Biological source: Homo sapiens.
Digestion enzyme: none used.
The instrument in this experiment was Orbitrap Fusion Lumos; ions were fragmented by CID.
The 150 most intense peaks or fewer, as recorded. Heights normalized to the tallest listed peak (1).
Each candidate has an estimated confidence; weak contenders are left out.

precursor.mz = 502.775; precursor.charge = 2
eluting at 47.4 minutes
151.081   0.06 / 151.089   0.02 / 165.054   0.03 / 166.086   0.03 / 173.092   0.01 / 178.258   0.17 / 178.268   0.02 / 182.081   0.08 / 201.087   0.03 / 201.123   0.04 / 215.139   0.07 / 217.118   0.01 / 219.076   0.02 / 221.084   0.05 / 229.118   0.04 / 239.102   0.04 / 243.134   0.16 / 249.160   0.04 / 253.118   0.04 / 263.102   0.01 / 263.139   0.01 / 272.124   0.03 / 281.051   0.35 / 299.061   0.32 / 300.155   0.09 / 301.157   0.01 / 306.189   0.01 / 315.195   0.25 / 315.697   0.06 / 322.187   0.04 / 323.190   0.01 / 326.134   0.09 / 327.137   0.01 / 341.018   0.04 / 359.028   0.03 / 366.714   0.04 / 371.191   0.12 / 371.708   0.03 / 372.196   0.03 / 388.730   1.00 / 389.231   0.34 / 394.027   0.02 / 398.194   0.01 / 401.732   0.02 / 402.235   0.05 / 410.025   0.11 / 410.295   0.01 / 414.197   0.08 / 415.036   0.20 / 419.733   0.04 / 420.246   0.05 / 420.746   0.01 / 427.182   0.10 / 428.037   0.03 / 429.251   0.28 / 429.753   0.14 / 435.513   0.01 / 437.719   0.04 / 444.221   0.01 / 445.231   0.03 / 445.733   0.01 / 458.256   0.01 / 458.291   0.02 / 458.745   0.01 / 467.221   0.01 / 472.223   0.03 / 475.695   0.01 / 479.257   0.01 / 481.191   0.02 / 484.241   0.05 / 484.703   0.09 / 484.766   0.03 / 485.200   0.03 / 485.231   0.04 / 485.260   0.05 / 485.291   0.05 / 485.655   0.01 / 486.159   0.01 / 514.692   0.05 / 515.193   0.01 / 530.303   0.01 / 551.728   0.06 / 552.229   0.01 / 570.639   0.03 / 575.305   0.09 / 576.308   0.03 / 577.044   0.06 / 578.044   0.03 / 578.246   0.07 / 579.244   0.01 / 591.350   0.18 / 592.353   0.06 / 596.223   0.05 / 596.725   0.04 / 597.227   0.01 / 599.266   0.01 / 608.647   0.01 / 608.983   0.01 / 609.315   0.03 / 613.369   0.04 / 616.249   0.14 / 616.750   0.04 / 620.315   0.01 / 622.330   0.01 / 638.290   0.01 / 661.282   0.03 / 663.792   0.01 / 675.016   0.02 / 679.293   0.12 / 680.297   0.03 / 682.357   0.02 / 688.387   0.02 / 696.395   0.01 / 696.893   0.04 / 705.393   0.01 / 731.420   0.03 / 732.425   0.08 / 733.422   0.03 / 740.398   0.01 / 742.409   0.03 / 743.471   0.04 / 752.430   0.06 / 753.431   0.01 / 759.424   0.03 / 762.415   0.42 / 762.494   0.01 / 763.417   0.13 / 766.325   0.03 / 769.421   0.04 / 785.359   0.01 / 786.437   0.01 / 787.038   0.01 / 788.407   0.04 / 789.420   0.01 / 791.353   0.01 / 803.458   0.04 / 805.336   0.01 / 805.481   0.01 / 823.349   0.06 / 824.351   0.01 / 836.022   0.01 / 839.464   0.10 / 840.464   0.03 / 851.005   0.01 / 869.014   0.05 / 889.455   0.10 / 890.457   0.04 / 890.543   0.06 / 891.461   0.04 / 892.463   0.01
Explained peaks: 166.086 (y1 +F); 253.118 (y2 +S); 591.350 (y5 +PKL); 705.393 (y6 +N); 762.415 (y7 +G); 891.461 (y8 +E); 243.134 (b2 +IE); 300.155 (b3 +G); 414.197 (b4 +N); 752.430 (b7 +PKL); 839.464 (b8 +S); 437.719 (y8-NH3 2+); 215.139 (a2); 301.157 (b3 isotope); 592.353 (y5 isotope); 753.431 (b7 isotope); 763.417 (y7 isotope); 840.464 (b8 isotope); 892.463 (y8 isotope)
Possible sequences:
1. IEGNPKLSF | very high, 99%
PTMs: none
Elemental formula: C46H73N11O14
Monoisotopic mass: 1003.5338 Da
Intensity explained: 18%
Cleavages seen: 6 of 8
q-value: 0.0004
Protein match: Antiviral innate immune response receptor RIG-I (RIGI, O95786)
Measured neutral mass: 1003.535 Da